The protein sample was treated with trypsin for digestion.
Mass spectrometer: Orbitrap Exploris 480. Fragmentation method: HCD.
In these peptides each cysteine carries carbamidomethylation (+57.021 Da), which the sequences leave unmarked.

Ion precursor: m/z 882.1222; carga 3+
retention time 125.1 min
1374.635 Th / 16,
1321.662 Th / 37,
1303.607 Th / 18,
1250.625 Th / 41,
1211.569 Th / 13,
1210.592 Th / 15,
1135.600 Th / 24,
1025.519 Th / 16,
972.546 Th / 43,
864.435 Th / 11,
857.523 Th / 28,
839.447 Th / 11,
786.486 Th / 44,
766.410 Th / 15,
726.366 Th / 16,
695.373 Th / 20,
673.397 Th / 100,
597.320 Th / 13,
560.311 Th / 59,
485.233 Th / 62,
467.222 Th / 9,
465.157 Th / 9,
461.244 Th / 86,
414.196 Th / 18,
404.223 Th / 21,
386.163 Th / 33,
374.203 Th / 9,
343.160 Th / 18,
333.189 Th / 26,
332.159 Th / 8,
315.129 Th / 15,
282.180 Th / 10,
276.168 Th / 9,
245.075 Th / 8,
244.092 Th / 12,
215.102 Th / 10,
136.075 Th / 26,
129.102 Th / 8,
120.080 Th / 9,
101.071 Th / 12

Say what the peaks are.
ion	m/z
y2 +TR	276.168
y3 +G	333.189
y4 +A	404.223
y5 +G	461.244
y6 +V	560.311
y7 +I	673.397
y8 +I	786.486
y9 +A	857.523
y10 +D	972.546
y11 +Y	1135.600
y12 +D	1250.625
y13 +A	1321.662
b2 +VD	215.102
b3 +Q	343.160
b4 +A	414.196
b5 +A	485.233
b7 +PI	695.373
b8 +A	766.410
b12	1210.592
b5-H2O	467.222
internal-DQ	244.092
internal-DE	245.075
internal-API	282.180
internal-DQA	315.129
internal-DQAA	386.163
internal-ADYD	465.157
internal-PIATVD	597.320
imm Q	101.071
imm Y	136.075

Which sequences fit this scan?
VDQAAPIATVDELADYDAIIVGAGTR 99%

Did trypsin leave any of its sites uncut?
Missed cleavages: none.

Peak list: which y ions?
y2, y3, y4, y5, y6, y7, y8, y9, y10, y11, y12 and y13.

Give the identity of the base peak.
Ion y7 is the peak at m/z 673.397: the last 7 residues (IVGAGTR), charge 1+.